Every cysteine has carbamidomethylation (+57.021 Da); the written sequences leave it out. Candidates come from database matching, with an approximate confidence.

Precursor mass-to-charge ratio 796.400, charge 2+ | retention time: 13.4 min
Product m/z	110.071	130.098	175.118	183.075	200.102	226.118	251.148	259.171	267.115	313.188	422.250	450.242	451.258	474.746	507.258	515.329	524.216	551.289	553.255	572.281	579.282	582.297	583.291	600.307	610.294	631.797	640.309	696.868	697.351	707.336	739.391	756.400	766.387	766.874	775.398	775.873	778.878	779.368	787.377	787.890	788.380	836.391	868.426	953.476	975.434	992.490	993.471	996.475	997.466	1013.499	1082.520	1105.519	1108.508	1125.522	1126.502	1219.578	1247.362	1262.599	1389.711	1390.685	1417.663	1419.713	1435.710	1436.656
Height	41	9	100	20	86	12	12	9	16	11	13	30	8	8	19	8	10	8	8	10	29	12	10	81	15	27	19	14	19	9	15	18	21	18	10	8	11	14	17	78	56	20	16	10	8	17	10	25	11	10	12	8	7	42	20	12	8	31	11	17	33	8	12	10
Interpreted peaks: 175.118 = y_1; 600.307 = y_5; 756.400 = y_6; 1013.499 = y_8; 507.258 = y_8 2+; 640.309 = y_10 2+; 200.102 = b_2; 313.188 = b_3; 450.242 = b_4; 579.282 = b_5; 707.336 = b_6; 836.391 = b_7; 992.490 = b_8; 1417.663 = b_12; 582.297 = y_5-H2O; 583.291 = y_5-NH3; 739.391 = y_6-NH3; 868.426 = y_7-NH3; 996.475 = y_8-NH3; 1125.522 = y_9-NH3; 1262.599 = y_10-NH3; 631.797 = y_10-NH3 2+; 183.075 = b_2-NH3; 422.250 = a_4; 551.289 = a_5; 787.890 = p-NH3 2+; 226.118 = internal-PQ; 251.148 = internal-IH; 110.071 = immonium H
Hits:
1. AQIHEQERPQAER (almost certain)
Modified residues: none
Chemical formula: C65H106N24O23
Calculated mass: 1590.7863 Da
Share of listed intensity explained: 65%
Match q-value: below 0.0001
From protein: Protein translocase subunit SecA (secA, Q04J70)
Location: 777-789
Organism: Streptococcus pneumoniae

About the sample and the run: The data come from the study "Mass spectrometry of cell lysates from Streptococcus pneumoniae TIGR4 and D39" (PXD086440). The study's record names Streptococcus pneumoniae TIGR4 and Streptococcus pneumoniae D39. Recorded for this sample: strain: TIGR4; genotype: wild type; material: cell lysate; extract: size-exclusion fractions 4-5, >10 kDa, SDS-PAGE band. Digested with trypsin. Which instrument? Q Exactive HF.